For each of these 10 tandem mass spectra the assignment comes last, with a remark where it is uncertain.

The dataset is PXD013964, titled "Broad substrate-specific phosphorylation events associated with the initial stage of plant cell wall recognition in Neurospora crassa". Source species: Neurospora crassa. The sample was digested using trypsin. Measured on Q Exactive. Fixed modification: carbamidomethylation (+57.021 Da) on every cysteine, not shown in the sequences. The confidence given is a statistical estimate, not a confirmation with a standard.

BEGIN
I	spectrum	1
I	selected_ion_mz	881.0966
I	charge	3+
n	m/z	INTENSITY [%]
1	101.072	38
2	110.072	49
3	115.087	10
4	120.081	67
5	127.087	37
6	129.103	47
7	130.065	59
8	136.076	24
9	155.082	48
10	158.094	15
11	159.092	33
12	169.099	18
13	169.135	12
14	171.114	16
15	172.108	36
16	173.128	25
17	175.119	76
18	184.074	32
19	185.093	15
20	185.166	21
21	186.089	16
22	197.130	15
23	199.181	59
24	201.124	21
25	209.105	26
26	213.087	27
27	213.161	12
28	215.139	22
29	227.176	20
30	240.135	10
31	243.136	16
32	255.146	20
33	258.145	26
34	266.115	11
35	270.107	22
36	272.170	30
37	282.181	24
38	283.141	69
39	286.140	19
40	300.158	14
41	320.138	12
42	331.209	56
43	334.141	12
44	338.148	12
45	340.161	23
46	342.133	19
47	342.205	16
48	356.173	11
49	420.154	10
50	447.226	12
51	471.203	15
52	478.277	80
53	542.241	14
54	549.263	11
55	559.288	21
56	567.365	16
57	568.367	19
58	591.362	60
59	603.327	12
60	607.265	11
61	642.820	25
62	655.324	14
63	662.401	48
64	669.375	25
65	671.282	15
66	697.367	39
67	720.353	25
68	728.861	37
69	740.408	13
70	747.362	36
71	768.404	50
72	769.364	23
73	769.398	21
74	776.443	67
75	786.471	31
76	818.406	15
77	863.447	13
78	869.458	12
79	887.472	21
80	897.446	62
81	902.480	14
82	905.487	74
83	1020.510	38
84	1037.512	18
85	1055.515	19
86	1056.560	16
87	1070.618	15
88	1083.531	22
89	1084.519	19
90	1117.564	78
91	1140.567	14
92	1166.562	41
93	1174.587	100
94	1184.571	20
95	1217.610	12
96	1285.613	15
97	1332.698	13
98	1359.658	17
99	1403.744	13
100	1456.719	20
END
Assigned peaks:
175.119  y(1) +R
331.209  y(3) +GV
478.277  y(4) +F
591.362  y(5) +L
662.401  y(6) +A
776.443  y(7) +N
905.487  y(8) +E
1020.510  y(9) +D
1117.564  y(10) +P
559.288  y(10)++
1174.587  y(11) +G
1359.658  y(13) +GQ
1456.719  y(14) +P
728.861  y(14)++
227.176  b(2) +LI
342.205  b(3) +D
697.367  b(6) +FAH
768.404  b(7) +A
897.446  b(8) +E
1083.531  b(9) +W
1184.571  b(10) +T
158.094  y(1)-NH3
887.472  y(8)-H2O
1285.613  y(12)-NH3
642.820  y(12)-H2O++
720.353  y(14)-NH3++
1166.562  b(10)-H2O
199.181  a(2)
669.375  a(6)
740.408  a(7)
869.458  a(8)
127.087  internal PG-CO
155.082  internal PG
185.093  internal PD-CO
186.089  internal GQ
209.105  internal AH
213.087  internal PD
270.107  internal GPD
283.141  internal PGQ
320.138  internal HAE-H2O
334.141  internal DFA
338.148  internal HAE
340.161  internal PGQG
356.173  internal FAH
447.226  internal IDFA
101.072  imm. Q
110.072  imm. H
120.081  imm. F
159.092  imm. W
Plausible peptides:
1. LIDFAHAEWTPGQGPDENALFGVR selected as M+1 99%
PTMs: none; Share of listed intensity explained: 64%

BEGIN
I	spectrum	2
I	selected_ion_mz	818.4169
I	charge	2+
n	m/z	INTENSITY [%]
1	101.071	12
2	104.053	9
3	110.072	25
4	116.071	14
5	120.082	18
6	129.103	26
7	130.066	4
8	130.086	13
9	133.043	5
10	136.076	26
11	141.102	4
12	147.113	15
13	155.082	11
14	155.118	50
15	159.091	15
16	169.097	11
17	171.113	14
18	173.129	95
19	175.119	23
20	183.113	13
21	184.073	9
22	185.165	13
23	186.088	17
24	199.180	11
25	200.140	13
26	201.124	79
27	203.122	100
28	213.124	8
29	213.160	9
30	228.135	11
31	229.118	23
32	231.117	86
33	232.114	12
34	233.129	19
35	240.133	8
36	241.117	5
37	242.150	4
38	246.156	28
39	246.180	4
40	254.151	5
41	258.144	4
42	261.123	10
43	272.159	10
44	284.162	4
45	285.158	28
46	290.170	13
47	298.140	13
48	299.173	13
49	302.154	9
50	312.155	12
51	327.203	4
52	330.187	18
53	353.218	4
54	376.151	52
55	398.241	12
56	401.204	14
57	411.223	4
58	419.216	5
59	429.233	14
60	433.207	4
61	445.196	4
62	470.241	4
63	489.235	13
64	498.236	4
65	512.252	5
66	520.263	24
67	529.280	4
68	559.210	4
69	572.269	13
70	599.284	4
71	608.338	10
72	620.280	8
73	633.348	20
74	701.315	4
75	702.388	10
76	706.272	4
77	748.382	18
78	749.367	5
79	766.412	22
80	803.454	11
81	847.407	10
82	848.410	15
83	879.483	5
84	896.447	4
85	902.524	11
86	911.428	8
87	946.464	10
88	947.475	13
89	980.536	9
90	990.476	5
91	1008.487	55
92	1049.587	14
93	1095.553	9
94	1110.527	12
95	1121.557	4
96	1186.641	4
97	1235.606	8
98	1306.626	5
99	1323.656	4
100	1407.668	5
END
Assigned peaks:
147.113  y(1) +K
290.170  y(2) +E[Methyl]
419.216  y(3) +E
520.263  y(4) +T
633.348  y(5) +L
748.382  y(6) +D
911.428  y(7) +Y
1008.487  y(8) +P
1121.557  y(9) +L
1235.606  y(10) +N
231.117  b(2) +VM
330.187  b(3) +V
129.103  y(1)-H2O
130.086  y(1)-NH3
272.159  y(2)-H2O
401.204  y(3)-H2O
990.476  y(8)-H2O
498.236  b(5)-NH3
203.122  a(2)
285.158  internal VAN
299.173  internal ANL
302.154  internal MVA
376.151  internal PYD
398.241  internal VANL
489.235  internal LPYD
104.053  imm. M
136.076  imm. Y
Plausible peptides:
1. VMVANLPYDLTEE[Methyl]K 85%
PTMs: methylation on E13; Share of listed intensity explained: 40%

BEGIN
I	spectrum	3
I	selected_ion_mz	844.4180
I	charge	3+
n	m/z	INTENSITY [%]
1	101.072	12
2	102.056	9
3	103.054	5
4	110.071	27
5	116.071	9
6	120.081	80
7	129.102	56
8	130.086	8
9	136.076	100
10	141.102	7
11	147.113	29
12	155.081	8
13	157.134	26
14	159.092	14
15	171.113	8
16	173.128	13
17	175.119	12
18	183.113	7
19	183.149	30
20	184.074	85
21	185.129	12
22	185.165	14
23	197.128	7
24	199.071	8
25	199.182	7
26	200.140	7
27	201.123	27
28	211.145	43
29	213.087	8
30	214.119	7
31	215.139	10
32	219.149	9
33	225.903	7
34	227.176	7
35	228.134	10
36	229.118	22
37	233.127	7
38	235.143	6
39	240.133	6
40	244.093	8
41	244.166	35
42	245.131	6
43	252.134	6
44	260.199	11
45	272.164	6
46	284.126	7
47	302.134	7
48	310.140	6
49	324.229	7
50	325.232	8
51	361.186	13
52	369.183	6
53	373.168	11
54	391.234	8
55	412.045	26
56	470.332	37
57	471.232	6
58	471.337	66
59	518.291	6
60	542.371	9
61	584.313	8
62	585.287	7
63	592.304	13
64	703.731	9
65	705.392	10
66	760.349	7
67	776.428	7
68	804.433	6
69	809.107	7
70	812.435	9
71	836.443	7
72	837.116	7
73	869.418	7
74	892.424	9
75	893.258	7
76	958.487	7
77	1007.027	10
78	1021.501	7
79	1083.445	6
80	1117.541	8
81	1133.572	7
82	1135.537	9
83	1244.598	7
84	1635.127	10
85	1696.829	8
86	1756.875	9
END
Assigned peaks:
147.113  y(1) +K
244.166  y(2) +P
391.234  y(3) +F
592.304  y(5) +SN
705.392  y(6) +L
776.428  y(7) +A
1133.572  y(10) +LDE
361.186  b(3) +FVN
1135.537  b(10)
129.102  y(1)-H2O
130.086  y(1)-NH3
1117.541  b(10)-H2O
219.149  a(2)
102.056  imm. E
120.081  imm. F
136.076  imm. Y
Plausible peptides:
1. FVNLLM[Oxidation]NDATYVLDEALSNFPK selected as M+1 80%
2. FVNLLM[Oxidation]N[Deamidated]DATYVLDEALSNFPK 10%

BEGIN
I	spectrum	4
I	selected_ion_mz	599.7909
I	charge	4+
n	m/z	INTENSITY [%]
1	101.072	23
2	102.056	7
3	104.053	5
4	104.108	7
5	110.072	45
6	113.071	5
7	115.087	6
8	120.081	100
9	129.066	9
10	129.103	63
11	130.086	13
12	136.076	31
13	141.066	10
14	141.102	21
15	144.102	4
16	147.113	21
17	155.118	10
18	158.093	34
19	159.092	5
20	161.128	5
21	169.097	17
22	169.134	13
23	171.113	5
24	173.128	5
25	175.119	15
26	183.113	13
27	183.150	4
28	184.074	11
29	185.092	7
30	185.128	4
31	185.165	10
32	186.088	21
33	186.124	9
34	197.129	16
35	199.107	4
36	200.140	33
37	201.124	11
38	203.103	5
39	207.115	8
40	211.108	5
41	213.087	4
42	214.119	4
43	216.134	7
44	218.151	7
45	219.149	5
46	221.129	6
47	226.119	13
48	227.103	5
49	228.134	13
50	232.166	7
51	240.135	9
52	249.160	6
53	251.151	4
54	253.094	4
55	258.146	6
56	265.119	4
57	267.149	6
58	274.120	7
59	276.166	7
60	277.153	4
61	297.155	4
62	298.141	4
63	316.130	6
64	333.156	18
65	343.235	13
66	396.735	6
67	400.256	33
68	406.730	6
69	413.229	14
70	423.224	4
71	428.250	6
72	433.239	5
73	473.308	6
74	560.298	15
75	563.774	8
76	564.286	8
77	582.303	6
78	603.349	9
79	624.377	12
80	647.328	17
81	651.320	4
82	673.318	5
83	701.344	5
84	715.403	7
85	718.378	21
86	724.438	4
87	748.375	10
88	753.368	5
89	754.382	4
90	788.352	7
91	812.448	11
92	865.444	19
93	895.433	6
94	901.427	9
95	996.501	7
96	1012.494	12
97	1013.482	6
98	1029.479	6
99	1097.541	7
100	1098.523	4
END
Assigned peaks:
175.119  y(1) +R
276.166  y(2) +T
413.229  y(3) +H
207.115  y(3)++
560.298  y(4) +F
647.328  y(5) +S
748.375  y(6) +T
895.433  y(7) +F
996.501  y(8) +T
1097.541  y(9) +T
228.134  b(2) +NL
158.093  y(1)-NH3
211.108  b(2)-NH3
297.155  b(3)-H2O
298.141  b(3)-NH3
200.140  a(2)
102.056  imm. E
104.053  imm. M
110.072  imm. H
120.081  imm. F
Plausible peptides:
1. NLSKTEMEDHLTTFTSFHTR selected as M+1 99%
PTMs: none; Share of listed intensity explained: 32%

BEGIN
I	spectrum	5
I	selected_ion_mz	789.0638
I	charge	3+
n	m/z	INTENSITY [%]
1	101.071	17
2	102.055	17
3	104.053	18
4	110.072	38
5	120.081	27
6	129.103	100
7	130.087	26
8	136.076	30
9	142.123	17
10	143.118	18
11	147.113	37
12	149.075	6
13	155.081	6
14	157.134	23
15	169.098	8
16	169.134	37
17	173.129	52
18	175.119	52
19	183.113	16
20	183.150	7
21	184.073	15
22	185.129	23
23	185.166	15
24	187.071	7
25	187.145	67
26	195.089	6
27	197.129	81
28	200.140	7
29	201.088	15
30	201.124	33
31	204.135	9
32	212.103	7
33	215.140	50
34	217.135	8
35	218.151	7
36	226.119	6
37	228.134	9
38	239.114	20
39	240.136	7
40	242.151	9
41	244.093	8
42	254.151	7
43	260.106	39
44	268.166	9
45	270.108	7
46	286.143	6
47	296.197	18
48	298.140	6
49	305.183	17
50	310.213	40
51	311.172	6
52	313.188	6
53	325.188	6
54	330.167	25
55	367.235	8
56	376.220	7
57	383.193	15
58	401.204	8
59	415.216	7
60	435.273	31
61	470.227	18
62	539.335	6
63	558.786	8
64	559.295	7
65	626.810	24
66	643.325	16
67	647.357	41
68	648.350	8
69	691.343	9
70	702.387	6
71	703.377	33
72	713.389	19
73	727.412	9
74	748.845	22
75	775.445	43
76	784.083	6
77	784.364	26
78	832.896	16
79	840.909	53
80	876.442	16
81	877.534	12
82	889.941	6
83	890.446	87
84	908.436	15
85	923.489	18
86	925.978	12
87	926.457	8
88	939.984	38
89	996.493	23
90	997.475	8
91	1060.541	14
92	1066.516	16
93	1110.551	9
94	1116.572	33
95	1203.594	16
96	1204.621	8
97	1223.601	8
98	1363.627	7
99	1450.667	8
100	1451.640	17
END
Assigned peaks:
175.119  y(1) +R
435.273  y(3) +LF
647.357  y(5) +PD
775.445  y(6) +K
1116.572  y(9) +PED
558.786  y(9)++
1203.594  y(10) +S
1363.627  y(11) +C
1450.667  y(12) +S
832.896  y(14)++ +TL
215.140  b(2) +IT
1066.516  y(19)-NH3++
197.129  b(2)-H2O
310.213  b(3)-H2O
187.145  a(2)
401.204  internal GETL
470.227  internal PEDK
102.055  imm. E
120.081  imm. F
Plausible peptides:
1. ITLANGETLSCSPEDKPDLFR selected as M+2 60%
2. ITLAN[Deamidated]GETLSCSPEDKPDLFR selected as M+1 35%

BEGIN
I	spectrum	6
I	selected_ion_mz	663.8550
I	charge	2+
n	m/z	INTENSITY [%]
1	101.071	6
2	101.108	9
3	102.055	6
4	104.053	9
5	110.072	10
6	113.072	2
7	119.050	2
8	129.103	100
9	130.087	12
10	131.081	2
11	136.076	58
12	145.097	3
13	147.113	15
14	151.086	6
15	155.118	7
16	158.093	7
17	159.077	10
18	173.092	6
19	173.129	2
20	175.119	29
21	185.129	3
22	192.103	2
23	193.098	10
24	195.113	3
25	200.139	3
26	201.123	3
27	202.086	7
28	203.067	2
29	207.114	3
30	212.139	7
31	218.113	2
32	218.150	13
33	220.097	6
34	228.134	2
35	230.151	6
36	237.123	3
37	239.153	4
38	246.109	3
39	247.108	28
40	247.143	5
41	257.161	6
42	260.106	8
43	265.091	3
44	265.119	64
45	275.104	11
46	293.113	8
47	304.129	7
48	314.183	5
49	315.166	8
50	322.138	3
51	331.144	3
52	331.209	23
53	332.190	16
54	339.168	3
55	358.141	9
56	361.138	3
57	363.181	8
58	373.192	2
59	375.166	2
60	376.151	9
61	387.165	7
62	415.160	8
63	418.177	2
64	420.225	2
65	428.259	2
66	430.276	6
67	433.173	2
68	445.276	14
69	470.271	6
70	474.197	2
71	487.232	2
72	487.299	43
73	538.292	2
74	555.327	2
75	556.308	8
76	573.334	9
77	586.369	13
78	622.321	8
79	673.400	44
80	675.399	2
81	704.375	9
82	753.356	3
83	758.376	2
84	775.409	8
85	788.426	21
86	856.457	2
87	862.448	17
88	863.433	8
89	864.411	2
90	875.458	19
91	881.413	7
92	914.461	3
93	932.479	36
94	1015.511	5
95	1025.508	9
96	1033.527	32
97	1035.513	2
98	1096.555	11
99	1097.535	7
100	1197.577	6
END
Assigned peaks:
147.113  y(1) +K
218.150  y(2) +A
332.190  y(3) +N
445.276  y(4) +L
573.334  y(5) +Q
704.375  y(6) +M
775.409  y(7) +A
862.448  y(8) +S
1025.508  y(9) +Y
1096.555  y(10) +A
1197.577  y(11) +T
230.151  b(2) +KT
622.321  b(6)
753.356  b(7) +M
881.413  b(8) +Q
129.103  y(1)-H2O
130.087  y(1)-NH3
200.139  y(2)-H2O
201.123  y(2)-NH3
314.183  y(3)-H2O
315.166  y(3)-NH3
556.308  y(5)-NH3
758.376  y(7)-NH3
212.139  b(2)-H2O
101.108  a(1)
304.129  internal AYS-H2O
322.138  internal AYS
331.144  internal AMQ
373.192  internal MQL
418.177  internal SAMQ
487.232  internal MQLN
101.071  imm. Q
104.053  imm. M
136.076  imm. Y
Plausible peptides:
1. KTAYSAMQLNAK selected as M+1 99%
PTMs: none; Share of listed intensity explained: 39%

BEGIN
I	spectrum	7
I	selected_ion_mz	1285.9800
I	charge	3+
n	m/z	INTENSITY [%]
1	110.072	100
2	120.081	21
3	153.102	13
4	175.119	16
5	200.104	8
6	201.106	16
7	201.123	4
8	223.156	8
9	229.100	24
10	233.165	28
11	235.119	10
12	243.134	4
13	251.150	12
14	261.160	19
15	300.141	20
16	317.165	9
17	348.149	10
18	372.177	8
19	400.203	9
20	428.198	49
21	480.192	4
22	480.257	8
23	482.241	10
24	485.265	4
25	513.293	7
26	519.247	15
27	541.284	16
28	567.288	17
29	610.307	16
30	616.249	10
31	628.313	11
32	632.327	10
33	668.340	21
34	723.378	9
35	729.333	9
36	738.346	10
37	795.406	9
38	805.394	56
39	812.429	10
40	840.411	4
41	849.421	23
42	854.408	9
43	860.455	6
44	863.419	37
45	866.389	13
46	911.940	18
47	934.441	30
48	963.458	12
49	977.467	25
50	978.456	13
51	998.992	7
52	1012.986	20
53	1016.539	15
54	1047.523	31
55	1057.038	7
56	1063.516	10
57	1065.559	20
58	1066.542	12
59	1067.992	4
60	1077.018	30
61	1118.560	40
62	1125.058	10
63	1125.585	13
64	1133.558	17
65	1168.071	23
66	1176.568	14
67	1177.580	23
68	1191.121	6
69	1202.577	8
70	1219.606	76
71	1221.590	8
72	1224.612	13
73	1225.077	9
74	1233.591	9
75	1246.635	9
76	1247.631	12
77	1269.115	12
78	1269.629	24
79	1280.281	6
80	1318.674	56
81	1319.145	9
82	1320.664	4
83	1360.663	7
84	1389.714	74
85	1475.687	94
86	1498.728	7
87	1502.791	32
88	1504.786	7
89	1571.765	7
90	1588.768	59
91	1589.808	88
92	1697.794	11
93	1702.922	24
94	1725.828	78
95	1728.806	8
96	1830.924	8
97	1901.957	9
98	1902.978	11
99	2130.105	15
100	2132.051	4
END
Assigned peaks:
175.119  y(1) +R
480.257  y(4) +SFA
567.288  y(5) +S
668.340  y(6) +T
805.394  y(7) +H
934.441  y(8) +E
1047.523  y(9) +L
1118.560  y(10) +A
1219.606  y(11) +T
610.307  y(11)++
1318.674  y(12) +V
1389.714  y(13) +A
1502.791  y(14) +L
1589.808  y(15) +S
795.406  y(15)++
1702.922  y(16) +L
2130.105  y(20)
1065.559  y(20)++
261.160  b(2) +FI
519.247  b(4) +EE
632.327  b(5) +L
860.455  b(7) +ID
1016.539  b(8) +R
1176.568  b(9) +C
1360.663  b(11) +PS
1475.687  b(12) +D
738.346  b(12)++
1588.768  b(13) +L
1725.828  b(14) +H
863.419  b(14)++
911.940  b(15)++ +P
977.467  b(16)++ +M
1012.986  b(17)++ +A
1077.018  b(18)++ +Q
1133.558  b(19)++ +L
1269.115  b(22)++ +SLA
1202.577  y(11)-NH3
1057.038  y(20)-NH3++
1125.585  y(21)-NH3++
628.313  b(10)-H2O++
729.333  b(12)-H2O++
1571.765  b(13)-NH3
854.408  b(14)-H2O++
1067.992  b(18)-H2O++
1125.058  b(19)-NH3++
1168.071  b(20)-H2O++
1224.612  b(21)-H2O++
233.165  a(2)
200.104  internal AQ
201.106  internal PM-CO
201.123  internal LS
223.156  internal LH-CO
229.100  internal PM
235.119  internal HP
243.134  internal IE
251.150  internal LH
372.177  internal IEE
428.198  internal PMAQ
541.284  internal PMAQL
110.072  imm. H
120.081  imm. F
1177.580  b(9) isotope
Plausible peptides:
1. FIEELIDRCPSDLHPMAQLSLAVTALEHTSSFAR selected as M+1 99%
PTMs: only the fixed ones; Share of listed intensity explained: 81%

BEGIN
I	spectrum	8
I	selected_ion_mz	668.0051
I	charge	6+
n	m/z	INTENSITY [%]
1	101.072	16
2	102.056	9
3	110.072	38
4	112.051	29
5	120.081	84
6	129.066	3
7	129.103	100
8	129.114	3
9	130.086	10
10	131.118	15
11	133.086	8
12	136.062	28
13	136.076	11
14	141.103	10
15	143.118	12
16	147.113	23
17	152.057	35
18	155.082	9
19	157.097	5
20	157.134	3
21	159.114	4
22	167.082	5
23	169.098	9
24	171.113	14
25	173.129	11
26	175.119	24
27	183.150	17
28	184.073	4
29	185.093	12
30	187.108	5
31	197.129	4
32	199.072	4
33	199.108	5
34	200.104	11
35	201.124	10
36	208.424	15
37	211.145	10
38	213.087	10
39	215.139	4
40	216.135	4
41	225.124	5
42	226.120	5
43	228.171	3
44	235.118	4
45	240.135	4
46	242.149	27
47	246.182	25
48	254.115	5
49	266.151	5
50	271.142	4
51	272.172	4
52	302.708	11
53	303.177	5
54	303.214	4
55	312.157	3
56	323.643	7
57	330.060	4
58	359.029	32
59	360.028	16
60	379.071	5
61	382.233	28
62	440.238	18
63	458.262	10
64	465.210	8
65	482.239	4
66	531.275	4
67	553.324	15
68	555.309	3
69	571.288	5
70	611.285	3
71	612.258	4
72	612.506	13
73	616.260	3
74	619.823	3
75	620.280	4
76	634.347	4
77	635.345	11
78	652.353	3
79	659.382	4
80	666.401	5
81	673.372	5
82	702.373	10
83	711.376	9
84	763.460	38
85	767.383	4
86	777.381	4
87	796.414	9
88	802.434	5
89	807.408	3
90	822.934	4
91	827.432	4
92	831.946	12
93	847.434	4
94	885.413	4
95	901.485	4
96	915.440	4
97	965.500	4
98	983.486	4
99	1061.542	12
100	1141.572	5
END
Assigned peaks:
147.113  y(1) +K
246.182  y(2) +V
458.262  y(4) +PD
802.434  y(7) +ESK
702.373  y(13)++
796.414  y(15)++ +ST
531.275  y(15)+++
200.104  b(2) +QA
271.142  b(3) +A
129.103  y(1)-H2O
130.086  y(1)-NH3
228.171  y(2)-H2O
254.115  b(3)-NH3
482.239  b(5)-H2O
101.072  a(1)
102.056  imm. E
Plausible peptides:
1. QAAQTVADVKSPVQQTKPS[Phospho]PAPTSTTADSKVESKPDVK selected as M+1 15%
2. QAAQT[Phospho]VADVKSPVQQTKPSPAPTSTTADSKVESKPDVK selected as M+1 15%
3. QAAQTVADVKS[Phospho]PVQQTKPSPAPTSTTADSKVESKPDVK selected as M+1 15%

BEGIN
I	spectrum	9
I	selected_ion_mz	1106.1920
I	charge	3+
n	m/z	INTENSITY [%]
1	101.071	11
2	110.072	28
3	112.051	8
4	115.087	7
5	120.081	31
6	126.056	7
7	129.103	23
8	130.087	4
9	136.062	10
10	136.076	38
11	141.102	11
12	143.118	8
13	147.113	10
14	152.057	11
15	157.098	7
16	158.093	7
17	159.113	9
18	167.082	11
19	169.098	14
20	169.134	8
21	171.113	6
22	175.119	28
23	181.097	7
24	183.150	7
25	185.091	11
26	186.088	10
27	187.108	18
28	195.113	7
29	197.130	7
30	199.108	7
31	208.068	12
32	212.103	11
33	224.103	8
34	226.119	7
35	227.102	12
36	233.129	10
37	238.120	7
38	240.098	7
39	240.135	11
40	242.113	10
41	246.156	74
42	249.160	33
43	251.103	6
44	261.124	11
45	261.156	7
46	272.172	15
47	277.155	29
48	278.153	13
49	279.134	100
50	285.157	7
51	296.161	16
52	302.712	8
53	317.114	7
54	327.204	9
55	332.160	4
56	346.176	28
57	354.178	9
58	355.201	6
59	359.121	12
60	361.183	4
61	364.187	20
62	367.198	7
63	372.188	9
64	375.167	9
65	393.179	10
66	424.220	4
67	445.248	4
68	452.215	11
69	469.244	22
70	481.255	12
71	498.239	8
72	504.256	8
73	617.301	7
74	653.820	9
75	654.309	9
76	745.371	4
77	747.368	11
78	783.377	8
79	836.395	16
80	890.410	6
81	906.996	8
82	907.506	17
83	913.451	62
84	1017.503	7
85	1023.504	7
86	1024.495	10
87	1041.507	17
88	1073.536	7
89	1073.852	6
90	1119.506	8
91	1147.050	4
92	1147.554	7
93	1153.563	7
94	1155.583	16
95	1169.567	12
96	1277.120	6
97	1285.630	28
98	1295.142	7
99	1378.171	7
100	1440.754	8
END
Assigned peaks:
175.119  y(1) +R
246.156  y(2) +A
361.183  y(3) +D
181.097  y(3)++
617.301  y(5) +QQ
913.451  y(8) +PAQ
1041.507  y(9) +Q
1169.567  y(10) +Q
653.820  y(11)++ +H
783.377  y(14)++ +TSA
277.155  b(2) +IY
364.187  b(3) +S
158.093  y(1)-NH3
1023.504  y(9)-H2O
1285.630  y(23)-H3PO4++
1378.171  y(25)-H3PO4++
346.176  b(3)-H2O
445.248  b(4)-H2O
1440.754  b(13)-H3PO4
249.160  a(2)
285.157  internal VGQ
354.178  internal QQP
372.188  internal SVGQ
101.071  imm. Q
110.072  imm. H
136.076  imm. Y
Plausible peptides:
1. IYSVGQPYPPRLS[Phospho]PDTSAHQQPAQQQDAR selected as M+1 95%
PTMs: phosphorylation on S13; Share of listed intensity explained: 38%

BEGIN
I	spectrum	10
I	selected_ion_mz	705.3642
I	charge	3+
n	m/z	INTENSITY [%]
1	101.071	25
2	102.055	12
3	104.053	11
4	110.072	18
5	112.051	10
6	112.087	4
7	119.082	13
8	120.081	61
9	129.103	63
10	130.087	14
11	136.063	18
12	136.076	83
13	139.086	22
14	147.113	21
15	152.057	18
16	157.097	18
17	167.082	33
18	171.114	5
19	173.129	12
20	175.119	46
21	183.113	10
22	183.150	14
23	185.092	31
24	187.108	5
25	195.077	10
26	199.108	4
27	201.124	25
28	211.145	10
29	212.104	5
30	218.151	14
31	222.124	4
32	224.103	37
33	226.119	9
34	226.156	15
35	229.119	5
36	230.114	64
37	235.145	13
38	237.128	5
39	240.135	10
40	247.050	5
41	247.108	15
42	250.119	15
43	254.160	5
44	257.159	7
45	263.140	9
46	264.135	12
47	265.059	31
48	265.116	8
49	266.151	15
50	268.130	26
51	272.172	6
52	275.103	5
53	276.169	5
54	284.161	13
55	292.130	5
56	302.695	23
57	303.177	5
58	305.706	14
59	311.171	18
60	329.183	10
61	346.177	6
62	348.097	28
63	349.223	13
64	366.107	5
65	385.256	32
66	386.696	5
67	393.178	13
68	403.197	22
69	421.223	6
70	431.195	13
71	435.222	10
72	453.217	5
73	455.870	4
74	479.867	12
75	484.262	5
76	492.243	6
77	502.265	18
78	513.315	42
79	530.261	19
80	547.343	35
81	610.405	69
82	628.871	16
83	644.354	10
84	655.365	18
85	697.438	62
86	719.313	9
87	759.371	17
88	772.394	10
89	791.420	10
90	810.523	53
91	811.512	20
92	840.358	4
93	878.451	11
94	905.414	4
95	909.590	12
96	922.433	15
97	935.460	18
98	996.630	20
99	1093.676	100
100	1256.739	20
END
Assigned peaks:
175.119  y(1) +R
385.256  y(3) +PL
610.405  y(5) +PK
305.706  y(5)++
697.438  y(6) +S
349.223  y(6)++
810.523  y(7) +L
909.590  y(8) +V
996.630  y(9) +S
1093.676  y(10) +P
547.343  y(10)++
1256.739  y(11) +Y
628.871  y(11)++
265.059  b(2) +S[Phospho]P
366.107  b(3) +T
167.082  b(2)-H3PO4
247.050  b(2)-H2O
268.130  b(3)-H3PO4
348.097  b(3)-H2O
431.195  b(4)-H3PO4
530.261  b(5)-H3PO4
759.371  b(7)-H3PO4
922.433  b(8)-H3PO4
157.097  internal PS-CO
171.114  internal PT-CO
173.129  internal VT-CO
183.113  internal VT-H2O
183.150  internal PL-CO
185.092  internal PS
187.108  internal SV
199.108  internal PT
201.124  internal VT
211.145  internal PL
212.104  internal TQ-H2O
226.156  internal PK
230.114  internal TQ
235.145  internal YV-CO
263.140  internal YV
264.135  internal QY-CO
266.151  internal PSV-H2O
284.161  internal PSV
292.130  internal QY
311.171  internal VTQ-H2O
329.183  internal VTQ
393.178  internal TQY
492.243  internal YVTQ
101.071  imm. Q
112.087  imm. R-NH3
136.076  imm. Y
Plausible peptides:
1. S[Phospho]PTYVTQYPSVLSPKPLR selected as M+1 95%
PTMs: phosphorylation on S1; Share of listed intensity explained: 61%